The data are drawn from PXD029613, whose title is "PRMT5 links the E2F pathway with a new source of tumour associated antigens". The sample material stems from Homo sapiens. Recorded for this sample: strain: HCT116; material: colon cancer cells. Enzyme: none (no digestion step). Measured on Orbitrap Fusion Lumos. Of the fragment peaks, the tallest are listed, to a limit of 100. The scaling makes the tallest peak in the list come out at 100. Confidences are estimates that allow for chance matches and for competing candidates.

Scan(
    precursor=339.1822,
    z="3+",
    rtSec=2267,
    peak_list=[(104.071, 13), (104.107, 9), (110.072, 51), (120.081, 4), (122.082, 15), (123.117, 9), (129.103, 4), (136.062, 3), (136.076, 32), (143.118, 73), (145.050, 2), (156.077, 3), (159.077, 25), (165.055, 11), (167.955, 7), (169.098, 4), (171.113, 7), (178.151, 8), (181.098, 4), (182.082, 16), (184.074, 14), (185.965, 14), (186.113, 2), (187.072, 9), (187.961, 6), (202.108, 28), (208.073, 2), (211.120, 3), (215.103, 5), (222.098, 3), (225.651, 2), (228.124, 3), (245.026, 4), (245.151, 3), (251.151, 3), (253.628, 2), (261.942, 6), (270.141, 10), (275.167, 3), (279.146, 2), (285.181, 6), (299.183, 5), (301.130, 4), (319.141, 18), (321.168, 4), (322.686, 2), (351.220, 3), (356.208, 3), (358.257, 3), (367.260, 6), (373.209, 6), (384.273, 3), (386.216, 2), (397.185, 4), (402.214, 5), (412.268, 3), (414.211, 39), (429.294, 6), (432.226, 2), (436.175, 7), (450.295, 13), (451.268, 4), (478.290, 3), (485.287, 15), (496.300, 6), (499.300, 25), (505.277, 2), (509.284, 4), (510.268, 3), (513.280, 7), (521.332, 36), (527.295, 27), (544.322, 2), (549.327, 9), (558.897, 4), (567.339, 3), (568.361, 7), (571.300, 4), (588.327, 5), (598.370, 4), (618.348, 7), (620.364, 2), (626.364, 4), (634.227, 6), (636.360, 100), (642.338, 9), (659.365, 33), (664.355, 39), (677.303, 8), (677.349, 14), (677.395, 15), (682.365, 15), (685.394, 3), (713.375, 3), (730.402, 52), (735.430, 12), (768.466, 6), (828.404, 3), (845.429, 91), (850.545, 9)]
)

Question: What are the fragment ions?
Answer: 110.072 immonium H, 136.076 immonium Y, 143.118 a2, 171.113 b2, 182.082 y1, 299.183 int. AAR, 301.130 y2-H2O, 319.141 y2, 412.268 int. AARL, 414.211 y7-H2O^2, 432.226 y3, 478.290 int. ARLH, 571.300 y4-NH3, 588.327 y4, 642.338 y5-NH3, 659.365 y5, 713.375 y6-NH3, 730.402 y6, 828.404 y7-NH3, 845.429 y7

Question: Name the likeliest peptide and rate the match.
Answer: AVDAARLHY (prob. 99%)

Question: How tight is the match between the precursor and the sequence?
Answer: Error in ppm: +0.1 (calculated m/z 339.1822).